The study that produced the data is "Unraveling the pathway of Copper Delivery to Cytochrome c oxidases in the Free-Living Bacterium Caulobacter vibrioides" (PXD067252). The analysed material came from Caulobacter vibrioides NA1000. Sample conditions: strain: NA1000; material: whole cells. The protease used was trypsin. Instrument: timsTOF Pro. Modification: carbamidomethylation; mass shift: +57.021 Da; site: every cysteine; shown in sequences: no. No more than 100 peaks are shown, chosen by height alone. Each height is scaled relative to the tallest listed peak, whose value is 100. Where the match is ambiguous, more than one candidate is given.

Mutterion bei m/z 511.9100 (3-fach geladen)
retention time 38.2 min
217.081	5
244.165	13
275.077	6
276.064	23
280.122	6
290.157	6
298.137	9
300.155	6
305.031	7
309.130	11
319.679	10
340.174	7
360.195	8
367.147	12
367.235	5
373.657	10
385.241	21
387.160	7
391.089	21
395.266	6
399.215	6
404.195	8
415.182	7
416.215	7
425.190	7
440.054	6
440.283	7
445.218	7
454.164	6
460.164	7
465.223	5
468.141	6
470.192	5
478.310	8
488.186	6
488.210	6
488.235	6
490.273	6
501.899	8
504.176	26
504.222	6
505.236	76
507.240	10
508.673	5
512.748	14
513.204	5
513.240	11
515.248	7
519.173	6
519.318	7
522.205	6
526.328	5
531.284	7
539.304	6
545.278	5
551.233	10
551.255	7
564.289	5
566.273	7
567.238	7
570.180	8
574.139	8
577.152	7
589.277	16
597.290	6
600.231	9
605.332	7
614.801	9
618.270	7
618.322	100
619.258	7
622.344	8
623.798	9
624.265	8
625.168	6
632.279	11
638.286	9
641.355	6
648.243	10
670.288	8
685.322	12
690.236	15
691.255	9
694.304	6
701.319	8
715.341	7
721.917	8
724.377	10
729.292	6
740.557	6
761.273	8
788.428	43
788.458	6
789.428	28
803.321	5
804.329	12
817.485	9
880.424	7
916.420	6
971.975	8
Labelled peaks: 404.195 = y3 | 505.236 = y4 | 618.322 = y5 | 788.428 = y7 | 504.176 = b4 | 803.321 = b7 | 916.420 = b8 | 387.160 = y3-NH3 | 488.210 = y4-NH3 | 564.289 = y10-H2O++ | 300.155 = internal IEG | 391.089 = internal CDD | 415.182 = internal DIEG | 789.428 = y7 isotope
Candidate sequences:
  ICDDIEGLITDNR	99%
Elemental formula: C62H104N18O25S
Precursor error: -3.8 ppm
Share of listed intensity explained: 33%
Bonds covered: 6 of 12
From protein: NADH-quinone oxidoreductase subunit D (nuoD, Q9A6X4)
Observed mass: 1532.708 Da
Residues whose order the peaks leave open: I1-D4, I5-E6, D11-R13